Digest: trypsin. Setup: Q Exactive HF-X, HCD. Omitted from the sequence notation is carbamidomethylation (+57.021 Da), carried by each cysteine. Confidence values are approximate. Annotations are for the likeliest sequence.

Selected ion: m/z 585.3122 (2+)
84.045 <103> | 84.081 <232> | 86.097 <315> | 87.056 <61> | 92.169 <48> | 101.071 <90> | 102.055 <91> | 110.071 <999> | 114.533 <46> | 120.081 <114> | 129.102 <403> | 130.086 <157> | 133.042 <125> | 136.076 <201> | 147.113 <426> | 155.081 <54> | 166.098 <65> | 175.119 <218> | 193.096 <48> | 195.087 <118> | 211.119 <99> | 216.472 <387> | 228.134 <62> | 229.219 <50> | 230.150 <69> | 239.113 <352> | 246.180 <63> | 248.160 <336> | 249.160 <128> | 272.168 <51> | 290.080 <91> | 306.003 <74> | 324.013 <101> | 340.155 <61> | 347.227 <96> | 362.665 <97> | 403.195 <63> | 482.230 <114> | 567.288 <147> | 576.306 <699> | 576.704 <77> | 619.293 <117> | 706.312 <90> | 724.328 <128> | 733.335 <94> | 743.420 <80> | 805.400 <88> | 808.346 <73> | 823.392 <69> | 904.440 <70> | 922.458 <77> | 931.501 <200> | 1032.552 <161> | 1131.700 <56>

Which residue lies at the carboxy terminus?
K, lysine.

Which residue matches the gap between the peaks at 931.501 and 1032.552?
With a residue mass of 101.048, threonine (T) matches the gap of 101.051.

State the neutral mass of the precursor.
The value is 1168.610 Da, the product of (m/z − 1.00728) and 2.

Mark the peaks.
147.11 is y1, 248.16 is y2, 347.23 is y3, 743.42 is y7, 931.50 is y9, 1032.55 is y10, 239.11 is b2, 724.33 is b7, 362.67 is b7^2, 823.39 is b8, 922.46 is b9, 129.10 is y1-H2O, 130.09 is y1-NH3, 230.15 is y2-H2O, 706.31 is b7-H2O, 403.20 is b8-H2O^2, 904.44 is b9-H2O, 211.12 is a2, 576.31 is p-H2O^2, 84.08 is Imm-K-NH3, 110.07 is Imm-H

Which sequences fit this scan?
1) HTSTPAQ[+0.9840]VVTK | highly likely, 95%